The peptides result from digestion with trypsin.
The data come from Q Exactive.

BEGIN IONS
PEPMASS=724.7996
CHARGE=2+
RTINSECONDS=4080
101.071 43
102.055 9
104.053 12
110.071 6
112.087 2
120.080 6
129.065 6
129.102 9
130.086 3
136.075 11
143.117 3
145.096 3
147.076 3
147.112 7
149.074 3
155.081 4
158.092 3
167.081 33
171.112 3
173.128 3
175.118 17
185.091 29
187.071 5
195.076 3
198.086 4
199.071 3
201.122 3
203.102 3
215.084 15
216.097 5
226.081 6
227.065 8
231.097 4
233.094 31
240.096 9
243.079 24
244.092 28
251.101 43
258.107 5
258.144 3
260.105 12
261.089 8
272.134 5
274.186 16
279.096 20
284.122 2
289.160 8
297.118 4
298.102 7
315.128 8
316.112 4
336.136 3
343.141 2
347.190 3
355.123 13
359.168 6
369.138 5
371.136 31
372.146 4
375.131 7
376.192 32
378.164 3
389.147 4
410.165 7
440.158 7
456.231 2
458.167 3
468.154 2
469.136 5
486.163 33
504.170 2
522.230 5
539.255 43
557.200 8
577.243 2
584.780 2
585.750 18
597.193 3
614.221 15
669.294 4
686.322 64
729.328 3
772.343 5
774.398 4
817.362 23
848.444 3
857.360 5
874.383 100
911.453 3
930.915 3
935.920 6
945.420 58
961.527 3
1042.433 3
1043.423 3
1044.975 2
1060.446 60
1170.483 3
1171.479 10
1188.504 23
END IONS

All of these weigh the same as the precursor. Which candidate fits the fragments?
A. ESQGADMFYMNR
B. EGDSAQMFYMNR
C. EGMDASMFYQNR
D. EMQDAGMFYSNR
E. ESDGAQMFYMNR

D, that is, EMQDAGMFYSNR. The b and y ions that match come to 2 for A, 3 for B, 5 for C, 13 for D and 2 for E.

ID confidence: 99%
Labelled peaks:
101.071  imm. Q
102.055  a1
104.053  imm. M
112.087  imm. R-NH3
120.080  imm. F
129.065  int(AG)
136.075  imm. Y
158.092  y1-NH3
175.118  y1
187.071  int(DA)
216.097  int(QD-CO)
233.094  a2
243.079  b2-H2O
244.092  int(QD)
251.101  int(YS)
260.105  int(MQ)
261.089  b2
272.134  y2-NH3
289.160  y2
315.128  int(QDA)
336.136  int(GMF)
359.168  y3-NH3
371.136  b3-H2O
372.146  int(QDAG)
375.131  int(MQD)
376.192  y3
389.147  b3
486.163  b4-H2O
504.170  b4
522.230  y4-NH3
539.255  y4
557.200  b5-H2O
585.750  y10-H2O++
614.221  b6-H2O
669.294  y5-NH3
686.322  y5
817.362  y6
857.360  y7-NH3
874.383  y7
945.420  y8
1042.433  y9-H2O
1043.423  y9-NH3
1060.446  y9
1170.483  y10-H2O
1171.479  y10-NH3
1188.504  y10